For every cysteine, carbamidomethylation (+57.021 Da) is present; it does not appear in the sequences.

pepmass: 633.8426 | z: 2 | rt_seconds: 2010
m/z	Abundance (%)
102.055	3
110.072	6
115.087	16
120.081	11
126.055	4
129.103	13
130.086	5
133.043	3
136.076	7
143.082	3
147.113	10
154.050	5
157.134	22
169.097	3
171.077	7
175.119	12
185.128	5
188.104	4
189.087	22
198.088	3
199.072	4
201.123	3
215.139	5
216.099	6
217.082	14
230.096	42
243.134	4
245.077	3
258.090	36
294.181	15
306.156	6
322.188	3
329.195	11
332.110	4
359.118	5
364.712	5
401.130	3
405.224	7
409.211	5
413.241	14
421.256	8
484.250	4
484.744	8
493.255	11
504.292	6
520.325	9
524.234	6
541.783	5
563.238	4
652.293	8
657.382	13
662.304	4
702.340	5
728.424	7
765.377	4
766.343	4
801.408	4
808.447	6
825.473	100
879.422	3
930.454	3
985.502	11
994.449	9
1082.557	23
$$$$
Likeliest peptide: ALPCPAHVVFR
Confidence: 0.99
Alternatives: n/a
Modified residues: only the fixed ones; Molecular formula: C58H91N17O13S; Order not shown by the fragments: A1-L2
Explained peaks:
- immonium H, 110.072
- immonium F, 120.081
- immonium C(cam), 133.043
- a2, 157.134
- int(PA), 169.097
- y1, 175.119
- b2, 185.128
- int(PC-CO), 230.096
- int(PC), 258.090
- int(PAH), 306.156
- y2, 322.188
- y5 2+, 329.195
- y6 2+, 364.712
- int(PAHV), 405.224
- y7 2+, 413.241
- y3, 421.256
- y8-NH3 2+, 484.744
- y8 2+, 493.255
- int(PAHVV), 504.292
- y4, 520.325
- y9 2+, 541.783
- int(PCPAH), 563.238
- y5, 657.382
- int(PCPAHV), 662.304
- y6, 728.424
- y7-NH3, 808.447
- y7, 825.473
- y8, 985.502
- y9, 1082.557

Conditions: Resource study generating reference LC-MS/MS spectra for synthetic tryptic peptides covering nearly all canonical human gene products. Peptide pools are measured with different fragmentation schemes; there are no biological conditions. Conditions of this sample: run type: standard. Fragmentation was done with HCD. Sample: chemically synthesised peptides.